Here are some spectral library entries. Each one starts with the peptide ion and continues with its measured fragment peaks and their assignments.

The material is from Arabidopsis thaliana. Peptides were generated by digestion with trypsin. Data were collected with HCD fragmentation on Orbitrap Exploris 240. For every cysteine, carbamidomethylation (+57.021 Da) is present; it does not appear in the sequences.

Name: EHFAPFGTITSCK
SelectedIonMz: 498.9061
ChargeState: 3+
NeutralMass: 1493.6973
mz: [110.072,120.081,121.086,129.103,130.088,131.082,133.043,136.076,137.071,143.119,147.113,159.092,161.093,169.134,175.088,175.120,187.144,188.142,189.087,197.129,199.181,201.123,202.123,215.140,216.137,217.136,221.105,223.109,226.156,226.602,229.120,249.099,249.159,262.153,267.111,271.110,307.144,384.168,394.175,396.168,414.179,436.228,460.313,467.206,485.215,495.224,582.271,604.311,608.305,622.314,662.320,748.370,755.465,766.382,767.375,780.370,781.372,786.369,809.387,869.397,881.417,882.411,887.406,896.426]
intensity: [15.0,100.0,6.0,64.2,14.8,7.2,18.5,67.6,13.6,10.3,35.1,12.6,14.1,12.6,6.8,19.6,24.4,13.3,11.1,5.9,9.9,34.9,6.1,11.6,6.9,10.3,5.7,5.6,5.8,7.3,7.1,11.9,5.8,15.1,16.9,7.6,17.2,5.9,18.9,9.6,13.4,8.1,7.6,9.2,24.3,45.3,7.2,6.3,14.6,15.6,7.8,11.2,8.7,11.4,13.0,11.8,16.8,6.8,12.0,6.6,7.7,18.7,7.5,9.5]
ann: ["H immonium","F immonium","F immonium iso1","y1-18","y1-17",null,"C(cam) immonium",null,null,null,"y1",null,"internal TS-28",null,null,null,"internal TI-28",null,"internal TS","internal TI-18",null,null,null,"internal TI",null,null,null,null,null,null,null,"b2-18",null,null,"b2",null,"y2",null,"y3","b3-18","b3",null,null,"b4-18","b4","y4","b5",null,"y5",null,null,"y7-18",null,"y7",null,null,null,"b7",null,"b8-18",null,null,"b8","y8-17"]
Probability correct: 99%

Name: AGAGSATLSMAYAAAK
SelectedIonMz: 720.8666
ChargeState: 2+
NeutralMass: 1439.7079
mz: [110.072,129.066,129.103,130.087,136.076,143.118,147.113,155.082,159.113,173.129,186.088,187.108,198.088,200.104,201.124,212.104,218.150,224.104,226.155,226.581,229.131,244.133,244.166,245.165,246.162,257.125,269.126,270.146,281.126,288.157,289.189,298.153,299.135,311.163,314.174,326.146,341.219,344.158,360.226,369.216,397.185,428.177,498.235,523.288,528.290,594.325,596.267,614.279,695.343,713.346,725.369,794.410,795.395,812.407,844.480,925.486,958.529,1026.531,1055.575,1097.566,1154.651,1184.608,1241.626,1255.701]
intensity: [7.3,17.4,20.9,8.4,9.6,6.3,19.1,11.4,35.9,17.7,6.9,30.8,10.7,10.5,6.8,13.5,11.0,5.3,9.3,6.9,6.7,5.8,72.5,39.8,10.7,6.7,10.2,81.6,6.3,45.2,9.3,6.0,9.7,9.6,5.2,12.6,8.1,6.8,13.4,25.6,9.8,9.0,5.7,9.5,33.5,10.8,8.0,9.9,8.5,22.2,15.3,8.5,6.4,71.0,6.7,26.1,6.0,38.3,100.0,23.6,5.3,10.1,8.9,6.7]
ann: [null,"b2","y1-18","y1-17","Y immonium",null,"y1",null,null,null,"internal GAG",null,null,"b3","y2-17",null,"y2",null,null,null,"a4",null,null,null,null,"b4",null,null,null,null,"y3",null,null,null,null,"b5-18",null,"b5","y4",null,"b6-18",null,"b7-18","y5",null,"y6",null,null,null,null,"y7",null,null,"y8",null,"y9",null,"y10",null,"y11",null,"y12","y13",null]
Probability correct: 99%

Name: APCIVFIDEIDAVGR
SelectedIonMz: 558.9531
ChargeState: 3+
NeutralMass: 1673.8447
mz: [120.081,157.135,158.093,173.129,175.120,185.129,185.166,197.130,201.124,213.160,217.134,226.582,229.119,232.140,245.078,293.653,322.164,331.211,371.176,375.198,378.707,402.249,411.714,416.197,420.225,429.230,442.213,455.766,469.758,470.251,476.251,513.209,513.285,515.268,516.251,517.273,530.234,533.268,541.279,586.294,604.306,609.261,615.333,626.293,630.361,643.323,688.354,699.374,717.390,719.388,739.380,756.409,759.404,816.456,822.424,839.447,857.458,858.473,874.438,916.464,917.506,938.512,956.526,1030.592]
intensity: [13.4,7.5,5.2,17.1,31.7,5.5,9.4,7.3,8.5,5.4,9.8,15.5,5.2,11.9,7.4,4.9,13.5,8.5,5.6,7.2,5.1,19.0,6.4,5.7,25.9,10.6,6.0,11.3,12.7,13.4,8.3,18.9,4.9,4.9,5.6,50.1,31.2,94.9,9.1,7.1,100.0,4.7,7.5,12.2,8.9,29.5,12.9,4.6,60.5,7.6,7.5,4.9,6.2,13.5,6.7,42.6,12.7,5.2,8.7,5.2,29.1,9.8,10.0,4.9]
ann: ["F immonium",null,"y1-17",null,"y1",null,null,null,null,null,null,null,null,"y2",null,null,null,"y3","internal PCI",null,null,"y4",null,null,null,null,"b4",null,null,null,null,null,"a5",null,null,"y5",null,null,"b5",null,null,null,null,null,"y6",null,"b6",null,null,null,null,null,"y7",null,null,null,null,null,"y8","b8",null,null,null,null]
Probability correct: 99%

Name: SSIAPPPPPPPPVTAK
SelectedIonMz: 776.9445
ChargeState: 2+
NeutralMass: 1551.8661
mz: [111.178,120.081,126.055,129.103,130.086,136.076,141.102,147.113,167.118,169.097,175.071,175.119,195.113,200.139,204.134,218.151,226.576,242.151,261.160,270.146,288.156,292.165,302.160,319.199,335.176,340.691,341.181,355.214,359.194,379.196,389.220,401.066,403.743,428.250,452.270,456.241,500.795,549.321,576.280,597.849,612.377,613.372,682.386,709.427,719.385,719.891,768.370,783.440,806.480,815.367,903.532,905.526,977.454,1000.583,1016.473,1087.515,1088.506,1097.635,1099.628,1121.582,1122.602,1152.556,1194.694,1251.572]
intensity: [3.3,7.8,43.8,19.6,5.7,5.7,6.4,15.5,15.9,8.7,3.4,5.1,43.6,3.3,3.9,7.0,4.1,3.0,3.5,40.7,20.8,5.5,3.1,7.0,3.0,3.4,4.1,4.2,10.1,4.0,3.4,11.8,25.4,4.9,42.1,5.6,94.4,69.7,3.9,100.0,9.8,3.9,4.1,29.4,5.3,7.1,3.5,3.1,68.7,3.0,64.2,7.2,6.9,70.8,4.6,3.1,4.4,19.5,3.8,4.7,3.1,5.8,9.2,3.9]
ann: [null,null,null,"y1-18","y1-17",null,"internal AP-28","y1","internal PP-28","internal AP","b2",null,"internal PP","y2-18",null,"y2",null,null,null,"b3-18","b3","internal PPP",null,"y3",null,null,"b4-18",null,"b4",null,"internal PPPP",null,"y8(2+)","a5","y9(2+)","b5","y10(2+)","y11(2+)",null,"y12(2+)","y6",null,null,"y7",null,null,null,null,"y8",null,"y9",null,null,"y10",null,null,null,"y11",null,null,null,null,"y12",null]
Probability correct: 99%